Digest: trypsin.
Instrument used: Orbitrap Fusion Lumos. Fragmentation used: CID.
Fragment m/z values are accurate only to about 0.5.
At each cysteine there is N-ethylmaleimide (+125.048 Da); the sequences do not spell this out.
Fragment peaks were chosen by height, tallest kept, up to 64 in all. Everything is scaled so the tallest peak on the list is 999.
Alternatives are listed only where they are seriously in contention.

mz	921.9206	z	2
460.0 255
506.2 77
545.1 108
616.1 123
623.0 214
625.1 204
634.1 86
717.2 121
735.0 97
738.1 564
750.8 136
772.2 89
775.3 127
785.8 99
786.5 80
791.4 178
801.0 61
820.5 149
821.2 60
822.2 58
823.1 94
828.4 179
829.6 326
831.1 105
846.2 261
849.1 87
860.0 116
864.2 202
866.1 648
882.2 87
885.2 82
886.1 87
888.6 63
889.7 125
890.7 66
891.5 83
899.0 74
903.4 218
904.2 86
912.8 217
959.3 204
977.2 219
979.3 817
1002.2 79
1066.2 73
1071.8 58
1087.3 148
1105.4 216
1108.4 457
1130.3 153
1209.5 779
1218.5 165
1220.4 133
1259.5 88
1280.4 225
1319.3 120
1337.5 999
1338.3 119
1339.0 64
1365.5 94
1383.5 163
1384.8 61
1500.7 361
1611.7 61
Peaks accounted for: 460.0 y3+ | 506.2 b5+ | 545.1 b6-H2O+ | 616.1 b7-H2O+ | 623.0 y4+ | 634.1 b7+ | 717.2 b8-H2O+ | 738.1 y5+ | 750.8 y12++ | 786.5 y13++ | 829.6 y14++ | 846.2 b9-H2O+ | 849.1 y6-NH3+ | 864.2 b9+ | 866.1 y6+ | 912.8 precursor-H2O++ | 959.3 b10-H2O+ | 977.2 b10+ | 979.3 y7+ | 1087.3 b11-H2O+ | 1105.4 b11+ | 1108.4 y8+ | 1209.5 y9+ | 1220.4 b12+ | 1280.4 y10+ | 1319.3 y11-H2O+ | 1337.5 y11+ | 1365.5 b13-H2O+ | 1383.5 b13+ | 1500.7 y12+ | 1611.7 b14+
Match: LASAYGATELQDYCGR
Match probability: 0.99
Modified residues: only the fixed ones; Elemental formula: C79H119N21O28S; Monoisotopic mass: 1841.8254 Da; Cleavages seen: 13 of 15; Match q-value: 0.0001; Protein: Galectin-3-binding protein (Lgals3bp, Q07797); Location: 230-245; Protein's organism: Mus musculus; Measured neutral mass: 1841.827 Da; Residues the ladder does not order: L1-A2, G15-R16